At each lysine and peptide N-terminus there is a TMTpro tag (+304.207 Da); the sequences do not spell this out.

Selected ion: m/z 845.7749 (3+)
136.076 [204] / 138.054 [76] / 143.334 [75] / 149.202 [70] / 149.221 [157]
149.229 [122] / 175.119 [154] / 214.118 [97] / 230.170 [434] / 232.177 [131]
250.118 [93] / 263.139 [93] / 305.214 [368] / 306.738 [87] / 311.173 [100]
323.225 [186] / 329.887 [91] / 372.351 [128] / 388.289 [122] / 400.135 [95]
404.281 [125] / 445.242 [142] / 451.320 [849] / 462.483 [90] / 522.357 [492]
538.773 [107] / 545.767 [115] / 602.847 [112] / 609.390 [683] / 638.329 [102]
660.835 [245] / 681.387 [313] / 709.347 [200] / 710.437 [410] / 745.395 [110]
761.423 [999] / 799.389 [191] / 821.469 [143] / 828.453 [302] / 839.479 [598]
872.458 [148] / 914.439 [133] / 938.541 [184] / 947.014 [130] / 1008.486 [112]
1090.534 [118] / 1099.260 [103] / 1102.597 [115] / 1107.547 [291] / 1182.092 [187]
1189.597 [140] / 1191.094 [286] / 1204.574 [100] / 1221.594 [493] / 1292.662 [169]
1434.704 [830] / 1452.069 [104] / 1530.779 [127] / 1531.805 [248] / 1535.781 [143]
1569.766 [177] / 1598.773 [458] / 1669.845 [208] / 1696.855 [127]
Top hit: NRADQW(diox)NVNYVETSAK 90%
Calculated monoisotopic mass: 2534.3011 Da
Backbone bonds with an ion: 12 of 15
Protein match: Ras-related protein Ral-A (Rala, P63321)
Position in protein: 144-159
Protein's organism: Mus musculus
Observed mass: 2534.303 Da
Interpreted peaks: 761.423 [b4], 451.320 [y1], 1434.704 [b9], 609.390 [y3], 839.479 [y5], 1221.594 [b7], 522.357 [y2], 710.437 [y4], 305.214 [cleaved tag], 1107.547 [b6], 660.835 [b8^2], 136.076 [imm Y], 709.347 [b9-NH3^2], 799.389 [b10^2], 938.541 [y6], 872.458 [b5-NH3], 821.469 [y5-H2O], 445.242 [b5^2], 1090.534 [b6-NH3], 545.767 [b6-NH3^2], 1204.574 [b7-NH3], 214.118 [int. NV], 263.139 [int. YV]

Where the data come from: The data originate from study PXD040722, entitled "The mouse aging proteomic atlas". Sample organism: Mus musculus. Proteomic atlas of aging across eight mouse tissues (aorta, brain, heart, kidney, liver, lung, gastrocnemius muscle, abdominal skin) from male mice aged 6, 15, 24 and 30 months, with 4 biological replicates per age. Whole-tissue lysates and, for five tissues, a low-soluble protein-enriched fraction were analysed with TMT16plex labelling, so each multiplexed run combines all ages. Experimental condition: strain: C57BL/6J; genotype: wild type; mixed in run: ages 6, 15, 24 and 30 months. Cleaved with trypsin. The instrument in this experiment was Orbitrap Fusion Lumos.